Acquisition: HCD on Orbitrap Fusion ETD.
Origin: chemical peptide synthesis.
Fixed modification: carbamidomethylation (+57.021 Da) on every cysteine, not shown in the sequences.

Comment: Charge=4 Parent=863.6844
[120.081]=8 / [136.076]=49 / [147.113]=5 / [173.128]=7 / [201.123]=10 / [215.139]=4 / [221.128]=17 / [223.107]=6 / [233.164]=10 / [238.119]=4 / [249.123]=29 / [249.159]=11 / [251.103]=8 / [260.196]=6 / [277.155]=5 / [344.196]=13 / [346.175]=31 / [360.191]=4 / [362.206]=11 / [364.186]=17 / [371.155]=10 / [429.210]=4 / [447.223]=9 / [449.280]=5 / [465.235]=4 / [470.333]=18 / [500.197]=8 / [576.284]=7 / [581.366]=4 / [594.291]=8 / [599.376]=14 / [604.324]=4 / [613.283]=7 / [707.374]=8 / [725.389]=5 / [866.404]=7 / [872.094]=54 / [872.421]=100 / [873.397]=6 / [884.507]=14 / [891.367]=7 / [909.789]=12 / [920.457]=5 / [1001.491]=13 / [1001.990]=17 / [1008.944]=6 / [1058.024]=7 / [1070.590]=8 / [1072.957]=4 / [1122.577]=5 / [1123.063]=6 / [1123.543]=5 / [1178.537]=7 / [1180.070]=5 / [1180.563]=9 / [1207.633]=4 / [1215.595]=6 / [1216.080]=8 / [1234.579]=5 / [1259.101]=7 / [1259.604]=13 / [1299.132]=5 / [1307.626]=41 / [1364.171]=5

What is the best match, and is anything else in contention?
ISYLTFLPSADEIYDCKVEHWGLDEPLLK
Match confidence: secure, 99%

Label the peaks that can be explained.
120.081 → imm F
136.076 → imm Y
147.113 → y(1)
173.128 → a(2)
201.123 → b(2)
215.139 → int LT
221.128 → int TF-CO
223.107 → int SY-CO
249.123 → int TF
249.159 → int YL-CO
251.103 → int SY
260.196 → y(2)
277.155 → int YL
344.196 → int LTF-H2O
346.175 → b(3)-H2O
362.206 → int LTF
364.186 → b(3)
371.155 → int PSAD
465.235 → int SYLT
470.333 → y(4)
500.197 → int PSADE
581.366 → y(5)-H2O
599.376 → y(5)
604.324 → y(10)²⁺
613.283 → int PSADEI
707.374 → b(6)-H2O
725.389 → b(6)
872.094 → y(22)³⁺
872.421 → y(22)³⁺ isotope
884.507 → y(8)
909.789 → y(23)³⁺
1001.491 → y(16)²⁺
1001.990 → y(16)²⁺ isotope
1058.024 → y(17)²⁺
1070.590 → y(9)
1180.070 → y(19)²⁺
1180.563 → y(19)²⁺ isotope
1207.633 → y(10)
1215.595 → y(20)²⁺
1216.080 → y(20)²⁺ isotope
1259.101 → y(21)²⁺
1259.604 → y(21)²⁺ isotope
1299.132 → y(22)-NH3²⁺
1307.626 → y(22)²⁺
1364.171 → y(23)²⁺

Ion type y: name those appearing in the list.
y1, y2, y4, y5, y8, y9, y10, y16, y17, y19, y20, y21, y22 and y23.

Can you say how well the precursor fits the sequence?
The expected m/z is 863.6837, making the error +0.8 ppm.

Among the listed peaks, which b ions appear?
b2, b3 and b6.

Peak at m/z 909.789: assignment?
For m/z 909.789, the assignment is y(23)³⁺: the last 23 residues (LPSADEIYDCKVEHWGLDEPLLK), charge 3+.